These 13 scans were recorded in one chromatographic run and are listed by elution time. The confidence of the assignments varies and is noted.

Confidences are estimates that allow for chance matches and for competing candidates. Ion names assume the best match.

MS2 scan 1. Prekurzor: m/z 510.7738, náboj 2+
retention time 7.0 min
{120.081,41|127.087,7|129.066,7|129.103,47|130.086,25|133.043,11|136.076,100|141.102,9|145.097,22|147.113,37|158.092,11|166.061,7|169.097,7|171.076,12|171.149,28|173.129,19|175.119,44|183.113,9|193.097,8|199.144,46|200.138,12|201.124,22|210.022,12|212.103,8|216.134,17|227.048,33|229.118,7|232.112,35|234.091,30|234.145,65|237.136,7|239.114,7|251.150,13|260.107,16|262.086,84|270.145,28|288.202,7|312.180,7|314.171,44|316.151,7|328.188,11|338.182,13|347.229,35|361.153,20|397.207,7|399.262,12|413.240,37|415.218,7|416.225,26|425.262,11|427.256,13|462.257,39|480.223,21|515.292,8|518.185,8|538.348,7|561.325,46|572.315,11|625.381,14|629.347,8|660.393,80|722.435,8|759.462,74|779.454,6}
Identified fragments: 129.103 is y1-H2O, 130.086 is y1-NH3, 133.043 is Imm-C(cam), 147.113 is y1, 216.134 is y2-H2O, 234.091 is a2, 234.145 is y2, 262.086 is b2, 314.171 is int. VVD, 316.151 is int. DIS, 328.188 is int. VDI, 347.229 is y3, 361.153 is b3, 413.240 is int. VVVD, 415.218 is int. VDIS, 427.256 is int. VVDI, 462.257 is y4, 561.325 is y5, 660.393 is y6, 759.462 is y7
Peptide: TC[Carbamidomethyl]VVVDISK
Assignment confidence: 99%

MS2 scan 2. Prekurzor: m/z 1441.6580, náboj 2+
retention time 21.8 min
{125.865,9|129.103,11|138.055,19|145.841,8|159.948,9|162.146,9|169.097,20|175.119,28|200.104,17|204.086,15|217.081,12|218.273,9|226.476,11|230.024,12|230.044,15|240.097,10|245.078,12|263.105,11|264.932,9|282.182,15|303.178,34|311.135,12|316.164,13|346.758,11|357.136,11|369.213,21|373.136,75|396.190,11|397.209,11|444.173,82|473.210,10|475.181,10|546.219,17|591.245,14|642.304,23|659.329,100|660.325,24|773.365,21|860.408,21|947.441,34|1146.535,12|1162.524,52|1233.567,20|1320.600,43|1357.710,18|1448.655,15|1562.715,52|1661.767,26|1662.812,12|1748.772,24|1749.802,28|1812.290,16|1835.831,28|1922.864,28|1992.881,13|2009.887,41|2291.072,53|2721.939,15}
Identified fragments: 169.097 is int. PA, 175.119 is y1, 200.104 is int. QA, 217.081 is a2, 245.078 is b2, 282.182 is int. PAL, 303.178 is y2, 316.164 is int. AFP, 369.213 is int. PALS, 373.136 is b3, 444.173 is b4, 591.245 is b5, 642.304 is y5-NH3, 659.329 is y5, 773.365 is y6, 860.408 is y7, 947.441 is y8, 1162.524 is y10, 1233.567 is y11, 1320.600 is y12, 1448.655 is y13, 1562.715 is y14, 1661.767 is y15, 1835.831 is y17, 1922.864 is y18, 1992.881 is y19-NH3, 2009.887 is y19, 2291.072 is y22
Peptide: DEQAFPALSSSSVNQSASQSSNPC[Carbamidomethyl]VQR with an M+1 precursor
Assignment confidence: 99%

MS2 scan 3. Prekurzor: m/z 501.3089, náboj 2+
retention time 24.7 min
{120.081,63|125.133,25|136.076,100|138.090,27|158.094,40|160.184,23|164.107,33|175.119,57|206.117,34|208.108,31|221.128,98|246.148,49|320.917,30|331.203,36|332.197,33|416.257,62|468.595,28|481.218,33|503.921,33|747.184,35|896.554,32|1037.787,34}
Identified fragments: 158.094 is y1-NH3, 175.119 is y1, 416.257 is b4
Peptide: TKVSVAQLR
Assignment confidence: 40%

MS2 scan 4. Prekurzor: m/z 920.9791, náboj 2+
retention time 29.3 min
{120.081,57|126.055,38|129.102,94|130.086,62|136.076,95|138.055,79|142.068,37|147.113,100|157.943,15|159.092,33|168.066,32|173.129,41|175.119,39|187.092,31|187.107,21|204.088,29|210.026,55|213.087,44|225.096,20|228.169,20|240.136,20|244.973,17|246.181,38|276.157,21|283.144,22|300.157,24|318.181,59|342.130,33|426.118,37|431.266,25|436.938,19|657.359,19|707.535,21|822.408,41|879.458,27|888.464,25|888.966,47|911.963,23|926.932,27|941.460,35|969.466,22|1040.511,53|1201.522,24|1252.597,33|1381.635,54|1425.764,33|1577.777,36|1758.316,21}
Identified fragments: 120.081 is Imm-F, 129.102 is y1-H2O, 130.086 is y1-NH3, 147.113 is y1, 187.107 is b2, 228.169 is y2-H2O, 246.181 is y2, 342.130 is int. PDE, 822.408 is b7, 911.963 is prec-H2O²⁺, 1040.511 is b9, 1252.597 is b11, 1381.635 is b12
Peptide: VSLDVNH[Carbamidomethyl]FAPDELTVK
Assignment confidence: 65%
Could also be: VSLD[Carbamidomethyl]VNHFAPDELTVK, probability 5%
The doubt is over which residue is modified.

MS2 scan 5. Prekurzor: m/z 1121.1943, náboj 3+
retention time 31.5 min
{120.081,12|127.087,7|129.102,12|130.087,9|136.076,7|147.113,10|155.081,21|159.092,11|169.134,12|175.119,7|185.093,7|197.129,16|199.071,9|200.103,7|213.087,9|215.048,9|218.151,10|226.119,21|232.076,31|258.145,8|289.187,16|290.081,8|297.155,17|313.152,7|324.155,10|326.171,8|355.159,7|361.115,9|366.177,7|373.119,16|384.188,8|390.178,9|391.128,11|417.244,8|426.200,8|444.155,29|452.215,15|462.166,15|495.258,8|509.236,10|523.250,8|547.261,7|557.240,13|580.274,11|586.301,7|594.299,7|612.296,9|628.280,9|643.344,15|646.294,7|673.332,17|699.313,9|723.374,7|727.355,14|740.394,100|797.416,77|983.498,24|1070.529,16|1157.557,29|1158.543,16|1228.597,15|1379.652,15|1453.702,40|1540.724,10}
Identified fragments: 120.081 is Imm-F, 127.087 is int. PG-CO, 129.102 is y1-H2O, 130.087 is y1-NH3, 147.113 is y1, 155.081 is int. PG, 159.092 is Imm-W, 169.134 is int. PV-CO, 185.093 is int. SP, 197.129 is int. PV, 200.103 is int. AQ, 218.151 is y2, 226.119 is int. PGA, 232.076 is b2, 289.187 is y3, 290.081 is int. C[Carbamidomethyl]E, 297.155 is int. PGAA, 313.152 is int. QSP, 324.155 is int. PPE, 355.159 is int. PEQ, 361.115 is b3, 373.119 is int. C[Carbamidomethyl]ET-H2O, 384.188 is int. PGAAS, 390.178 is int. FGGQ, 391.128 is int. C[Carbamidomethyl]ET, 417.244 is y4, 426.200 is int. PEQA, 444.155 is b4-H2O, 452.215 is int. PPEQ, 462.166 is b4, 523.250 is int. PPEQA, 557.240 is b5-H2O, 586.301 is int. PVFGGQ, 628.280 is b6-H2O, 643.344 is y6, 646.294 is b6, 699.313 is b7-H2O, 723.374 is y7-NH3, 727.355 is y15²⁺, 740.394 is y7, 797.416 is y8, 983.498 is y9, 1070.529 is y10, 1157.557 is y11, 1228.597 is y12, 1453.702 is y15, 1540.724 is y16
Peptide: AC[Carbamidomethyl]ETIAAQDTSSPVFGGQSPGAASSWGPPEQAAK with an M+1 precursor
Assignment confidence: 95%

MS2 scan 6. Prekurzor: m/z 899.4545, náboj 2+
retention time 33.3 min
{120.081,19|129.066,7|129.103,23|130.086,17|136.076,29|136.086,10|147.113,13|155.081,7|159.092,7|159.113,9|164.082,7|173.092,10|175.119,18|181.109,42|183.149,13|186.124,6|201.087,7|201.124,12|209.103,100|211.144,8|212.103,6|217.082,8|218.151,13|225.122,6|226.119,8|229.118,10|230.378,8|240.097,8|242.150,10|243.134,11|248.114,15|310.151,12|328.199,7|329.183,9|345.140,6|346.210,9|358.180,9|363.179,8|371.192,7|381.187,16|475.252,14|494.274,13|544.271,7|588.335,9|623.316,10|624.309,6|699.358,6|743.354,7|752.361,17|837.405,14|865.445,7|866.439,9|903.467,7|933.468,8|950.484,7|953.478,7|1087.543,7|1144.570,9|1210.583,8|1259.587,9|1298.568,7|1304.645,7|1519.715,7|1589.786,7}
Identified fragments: 129.103 is y1-H2O, 130.086 is y1-NH3, 147.113 is y1, 155.081 is int. AT-H2O, 173.092 is int. AT, 181.109 is a2, 201.124 is y2-NH3, 209.103 is b2, 217.082 is int. SE, 218.151 is y2, 225.122 is int. LE-H2O, 243.134 is int. LE, 310.151 is b3, 328.199 is y3-H2O, 329.183 is y3-NH3, 346.210 is y3, 363.179 is b4-H2O, 371.192 is int. LEQ, 381.187 is b4, 475.252 is y4, 494.274 is b5, 588.335 is y5, 623.316 is b6, 699.358 is y6-H2O, 752.361 is b7, 865.445 is b8, 933.468 is y8, 1210.583 is b11, 1304.645 is y11, 1589.786 is y14
Peptide: HATALEELSEQ[Deamidated]LEQAK
Assignment confidence: 85%
Could also be: HATALEELSEQLEQAK with an M+1 precursor, probability 10%
Deamidation and a 13C precursor both add about 1 Da.

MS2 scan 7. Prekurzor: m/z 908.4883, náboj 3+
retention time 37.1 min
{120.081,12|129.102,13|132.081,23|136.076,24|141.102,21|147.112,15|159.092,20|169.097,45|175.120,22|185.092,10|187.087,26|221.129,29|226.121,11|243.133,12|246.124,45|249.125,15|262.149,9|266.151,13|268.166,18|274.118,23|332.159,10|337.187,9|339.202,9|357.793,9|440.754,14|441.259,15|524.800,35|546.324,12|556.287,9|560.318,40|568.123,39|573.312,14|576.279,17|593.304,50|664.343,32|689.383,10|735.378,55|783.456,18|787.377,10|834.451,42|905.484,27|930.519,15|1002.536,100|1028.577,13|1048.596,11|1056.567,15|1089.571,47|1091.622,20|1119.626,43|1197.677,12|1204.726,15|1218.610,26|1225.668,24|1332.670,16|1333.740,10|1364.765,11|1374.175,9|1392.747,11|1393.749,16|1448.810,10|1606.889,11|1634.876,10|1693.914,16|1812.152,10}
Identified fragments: 136.076 is Imm-Y, 141.102 is int. PA-CO, 159.092 is Imm-W, 169.097 is int. PA, 175.120 is y1, 185.092 is int. SP, 243.133 is int. IE, 246.124 is a2, 262.149 is y2, 266.151 is int. PPA, 268.166 is int. PAV, 274.118 is b2, 332.159 is int. PAY, 337.187 is int. PPAA, 339.202 is int. PAVA, 573.312 is int. PGYVR, 576.279 is y5-NH3, 593.304 is y5, 664.343 is y6, 735.378 is y7, 834.451 is y8, 905.484 is y9, 930.519 is y19-H2O²⁺, 1002.536 is y10, 1056.567 is b9, 1089.571 is y11, 1218.610 is y12, 1225.668 is y24²⁺, 1392.747 is b13, 1393.749 is b13 iso1, 1634.876 is b15
Peptide: SWPGYVRPLPPAAIESPAVAAPAYSR
Assignment confidence: 99%

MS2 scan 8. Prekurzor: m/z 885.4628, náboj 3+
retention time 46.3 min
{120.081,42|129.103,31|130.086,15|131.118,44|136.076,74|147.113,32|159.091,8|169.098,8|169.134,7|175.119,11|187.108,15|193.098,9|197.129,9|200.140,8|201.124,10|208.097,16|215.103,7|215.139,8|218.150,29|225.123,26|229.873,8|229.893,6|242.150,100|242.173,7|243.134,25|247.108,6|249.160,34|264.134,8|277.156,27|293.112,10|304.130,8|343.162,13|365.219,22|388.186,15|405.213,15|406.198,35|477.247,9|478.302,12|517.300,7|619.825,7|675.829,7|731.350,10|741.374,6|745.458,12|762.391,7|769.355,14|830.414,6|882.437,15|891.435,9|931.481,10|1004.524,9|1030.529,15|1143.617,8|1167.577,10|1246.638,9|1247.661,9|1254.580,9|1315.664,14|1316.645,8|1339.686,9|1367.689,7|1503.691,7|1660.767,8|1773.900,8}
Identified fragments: 120.081 is Imm-F, 129.103 is y1-H2O, 130.086 is y1-NH3, 136.076 is Imm-Y, 147.113 is y1, 200.140 is y2-H2O, 201.124 is y2-NH3, 215.139 is int. LE-CO, 218.150 is y2, 225.123 is b2-NH3, 242.150 is b2, 243.134 is int. LE, 249.160 is int. YL-CO, 277.156 is int. YL, 293.112 is int. EY, 365.219 is y3, 388.186 is b3-NH3, 405.213 is b3, 406.198 is int. YLE, 477.247 is int. PPPNA, 478.302 is y4, 1004.524 is y17²⁺, 1246.638 is y11
Peptide: LQYLEYLSQNRPPPNAYELFAK
Assignment confidence: 90%

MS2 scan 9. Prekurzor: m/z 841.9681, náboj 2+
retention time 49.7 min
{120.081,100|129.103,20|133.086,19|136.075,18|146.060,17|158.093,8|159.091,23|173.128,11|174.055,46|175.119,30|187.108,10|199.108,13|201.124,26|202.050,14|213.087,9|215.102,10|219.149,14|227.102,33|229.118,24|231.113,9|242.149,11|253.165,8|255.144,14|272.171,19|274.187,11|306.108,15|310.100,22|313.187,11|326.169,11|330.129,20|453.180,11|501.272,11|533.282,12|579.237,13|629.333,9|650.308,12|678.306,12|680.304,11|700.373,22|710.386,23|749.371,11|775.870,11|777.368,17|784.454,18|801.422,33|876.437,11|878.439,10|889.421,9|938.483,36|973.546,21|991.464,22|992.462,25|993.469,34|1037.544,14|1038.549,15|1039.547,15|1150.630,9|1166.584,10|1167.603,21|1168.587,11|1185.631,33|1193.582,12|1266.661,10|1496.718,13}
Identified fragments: 158.093 is y1-NH3, 159.091 is Imm-W, 175.119 is y1, 201.124 is a2, 229.118 is b2, 533.282 is y4, 710.386 is b6, 784.454 is y13²⁺, 973.546 is y8, 1150.630 is b10, 1167.603 is y10-H2O, 1168.587 is y10-NH3, 1185.631 is y10
Peptide: DLLRPDVVLETAWR
Assignment confidence: 80%

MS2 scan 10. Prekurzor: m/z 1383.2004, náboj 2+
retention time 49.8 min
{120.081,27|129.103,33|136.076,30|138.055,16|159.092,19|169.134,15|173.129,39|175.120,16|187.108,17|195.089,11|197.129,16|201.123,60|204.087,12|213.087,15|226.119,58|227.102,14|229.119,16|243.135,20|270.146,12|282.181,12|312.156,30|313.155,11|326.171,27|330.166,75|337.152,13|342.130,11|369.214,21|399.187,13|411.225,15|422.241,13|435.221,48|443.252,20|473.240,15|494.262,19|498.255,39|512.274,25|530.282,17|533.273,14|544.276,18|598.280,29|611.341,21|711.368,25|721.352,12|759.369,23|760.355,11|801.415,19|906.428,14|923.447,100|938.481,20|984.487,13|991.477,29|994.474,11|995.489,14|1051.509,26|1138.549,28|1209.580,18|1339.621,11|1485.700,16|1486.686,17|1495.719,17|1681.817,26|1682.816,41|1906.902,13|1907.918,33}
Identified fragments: 120.081 is Imm-F, 129.103 is y1-H2O, 136.076 is Imm-Y, 169.134 is int. PV-CO, 173.129 is a2, 187.108 is int. SV, 197.129 is int. PV, 201.123 is b2, 213.087 is int. PD, 226.119 is int. PQ, 227.102 is int. EP, 229.119 is int. VE, 243.135 is int. LE, 312.156 is b3-H2O, 326.171 is int. VEP, 330.166 is b3, 422.241 is int. PQPV, 435.221 is y4, 443.252 is b4, 473.240 is int. PVFE, 512.274 is b5-H2O, 530.282 is b5, 544.276 is int. PVFEA, 598.280 is y5, 611.341 is b6-H2O, 711.368 is y6, 906.428 is y8-NH3, 923.447 is y8, 994.474 is y9, 1051.509 is y10, 1138.549 is y11, 1209.580 is y12, 1485.700 is y14, 1681.817 is y16, 1682.816 is y16 iso1, 1906.902 is y18, 1907.918 is y18 iso1
Peptide: SLELSVVEPQPVFEASGAPDIYSSNK with an M+2 precursor
Assignment confidence: 98%

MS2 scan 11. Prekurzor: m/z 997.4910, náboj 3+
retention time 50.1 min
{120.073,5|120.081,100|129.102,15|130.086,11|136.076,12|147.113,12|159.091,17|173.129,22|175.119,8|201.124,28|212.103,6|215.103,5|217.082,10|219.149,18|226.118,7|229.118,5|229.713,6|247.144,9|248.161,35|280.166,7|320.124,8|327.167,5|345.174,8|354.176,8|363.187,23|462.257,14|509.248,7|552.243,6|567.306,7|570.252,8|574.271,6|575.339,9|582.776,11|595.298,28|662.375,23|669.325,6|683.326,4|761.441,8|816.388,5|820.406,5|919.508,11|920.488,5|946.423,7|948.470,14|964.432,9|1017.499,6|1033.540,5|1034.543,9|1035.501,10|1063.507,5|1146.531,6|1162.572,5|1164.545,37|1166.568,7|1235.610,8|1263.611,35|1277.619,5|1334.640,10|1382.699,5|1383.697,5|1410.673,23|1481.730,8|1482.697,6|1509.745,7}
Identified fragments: no assignments
Peptide: no peptide assigned

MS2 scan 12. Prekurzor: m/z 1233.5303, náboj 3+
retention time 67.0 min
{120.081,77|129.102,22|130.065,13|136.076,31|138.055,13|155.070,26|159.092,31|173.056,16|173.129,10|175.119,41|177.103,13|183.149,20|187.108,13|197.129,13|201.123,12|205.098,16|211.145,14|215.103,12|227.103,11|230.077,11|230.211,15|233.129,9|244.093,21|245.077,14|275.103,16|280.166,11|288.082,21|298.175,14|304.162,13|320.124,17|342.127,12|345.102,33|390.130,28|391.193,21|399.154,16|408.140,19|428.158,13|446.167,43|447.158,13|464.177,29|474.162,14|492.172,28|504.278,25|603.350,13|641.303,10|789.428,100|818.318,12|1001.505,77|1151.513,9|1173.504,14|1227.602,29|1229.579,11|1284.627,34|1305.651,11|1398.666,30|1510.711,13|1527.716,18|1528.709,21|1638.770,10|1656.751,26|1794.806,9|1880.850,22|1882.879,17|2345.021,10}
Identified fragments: 120.081 is Imm-F, 136.076 is Imm-Y, 159.092 is Imm-W, 173.056 is b2, 173.129 is int. LS-CO, 175.119 is y1, 177.103 is int. GF-CO, 187.108 is int. VD-CO, 201.123 is int. LS, 205.098 is int. GF, 215.103 is int. VD, 227.103 is int. PE, 230.077 is int. GDG, 244.093 is int. DQ, 245.077 is int. DE, 288.082 is b3, 304.162 is y2, 320.124 is int. DGF, 342.127 is int. EPD, 345.102 is b4, 390.130 is int. DEY-H2O, 391.193 is y3, 408.140 is int. DEY, 464.177 is a5, 474.162 is b5-H2O, 492.172 is b5, 504.278 is y4, 603.350 is y5, 789.428 is y6, 1001.505 is y8, 1227.602 is y10, 1284.627 is y11, 1398.666 is y12, 1527.716 is y13, 1528.709 is y13 iso1, 1656.751 is y14, 1880.850 is y16, 2345.021 is y20
Peptide: N[Deamidated]GDGFVDQDEYIADMFSHEENGPEPDWVLSER
Assignment confidence: 98%

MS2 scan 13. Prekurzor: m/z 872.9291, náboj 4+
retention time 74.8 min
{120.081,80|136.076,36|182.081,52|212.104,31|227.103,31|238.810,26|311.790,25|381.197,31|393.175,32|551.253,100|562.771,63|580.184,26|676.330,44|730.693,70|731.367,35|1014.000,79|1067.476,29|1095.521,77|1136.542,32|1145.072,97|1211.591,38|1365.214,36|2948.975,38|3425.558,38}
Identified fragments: 120.081 is Imm-F, 136.076 is Imm-Y, 182.081 is y1, 212.104 is int. NP, 381.197 is b6²⁺, 393.175 is y3-H2O, 551.253 is b4, 562.771 is b9²⁺, 676.330 is b17³⁺, 730.693 is b18³⁺, 1014.000 is b17²⁺, 1095.521 is b18²⁺, 1136.542 is b19-NH3²⁺, 1145.072 is b19²⁺
Peptide: RC[Carbamidomethyl]PHPLTFDVNNPLHLDYVMAAANLFAQTY
Assignment confidence: 60%

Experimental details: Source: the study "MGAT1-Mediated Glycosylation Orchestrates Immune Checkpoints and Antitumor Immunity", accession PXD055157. Origin (species): Homo sapiens. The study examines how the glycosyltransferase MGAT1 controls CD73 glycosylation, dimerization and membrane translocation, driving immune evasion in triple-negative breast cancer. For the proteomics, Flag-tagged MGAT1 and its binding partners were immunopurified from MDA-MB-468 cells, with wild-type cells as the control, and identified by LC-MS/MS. Experimental condition: strain: MDA-MB-468; material: cell lysate; extract: anti-Flag immunopurification, on-bead digest. The enzyme used for digestion was trypsin. Instrument and fragmentation method: Q Exactive Plus, HCD.